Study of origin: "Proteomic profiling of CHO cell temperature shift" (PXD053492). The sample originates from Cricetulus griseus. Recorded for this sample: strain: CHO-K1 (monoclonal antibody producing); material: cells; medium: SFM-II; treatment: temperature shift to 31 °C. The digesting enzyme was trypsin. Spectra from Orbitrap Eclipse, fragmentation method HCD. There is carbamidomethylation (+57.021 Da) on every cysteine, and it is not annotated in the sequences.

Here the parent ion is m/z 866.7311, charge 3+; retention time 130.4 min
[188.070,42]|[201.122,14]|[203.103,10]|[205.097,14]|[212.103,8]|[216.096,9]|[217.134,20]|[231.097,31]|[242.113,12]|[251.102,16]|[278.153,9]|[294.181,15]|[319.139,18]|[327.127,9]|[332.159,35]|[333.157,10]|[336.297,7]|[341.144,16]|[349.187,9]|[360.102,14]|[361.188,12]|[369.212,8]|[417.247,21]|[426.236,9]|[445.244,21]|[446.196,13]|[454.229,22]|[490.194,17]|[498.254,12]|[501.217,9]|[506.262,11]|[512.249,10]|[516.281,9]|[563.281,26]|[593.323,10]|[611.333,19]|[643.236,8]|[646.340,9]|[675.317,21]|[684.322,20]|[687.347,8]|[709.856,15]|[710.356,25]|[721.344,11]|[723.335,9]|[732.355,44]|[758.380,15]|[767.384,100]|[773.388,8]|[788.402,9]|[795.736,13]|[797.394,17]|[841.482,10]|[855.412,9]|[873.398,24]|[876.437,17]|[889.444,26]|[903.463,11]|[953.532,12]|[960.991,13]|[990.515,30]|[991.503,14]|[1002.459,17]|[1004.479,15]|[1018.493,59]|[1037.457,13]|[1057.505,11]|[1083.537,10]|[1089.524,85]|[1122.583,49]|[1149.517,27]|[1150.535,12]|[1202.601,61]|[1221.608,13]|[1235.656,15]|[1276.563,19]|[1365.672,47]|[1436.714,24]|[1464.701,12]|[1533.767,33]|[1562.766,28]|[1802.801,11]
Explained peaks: 294.18 is y2 +FK | 506.26 is y4 +PD | 563.28 is y5 +G | 710.36 is y6 +F | 873.40 is y7 +Y | 1002.46 is y8 +E | 1149.52 is y9 +F | 231.10 is b2 +TE | 684.32 is b6 | 797.39 is b7 +L | 1057.51 is b9 +PY | 855.41 is y7-H2O | 876.44 is b8-H2O | 203.10 is a2
Possible sequences: {"TEIPNELPYNDYFEYFGPDFK": 0.99}
Mods: none; Monoisotopic mass: 2597.1638 Da; Precursor mass error: +2.9 ppm; Share of listed intensity explained: 16%; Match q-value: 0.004; Termini: one end was not made by the enzyme; Stretches of unproven order: T1-E2, I3-E6, P8-Y9, N10-Y12, P18-D19, F20-K21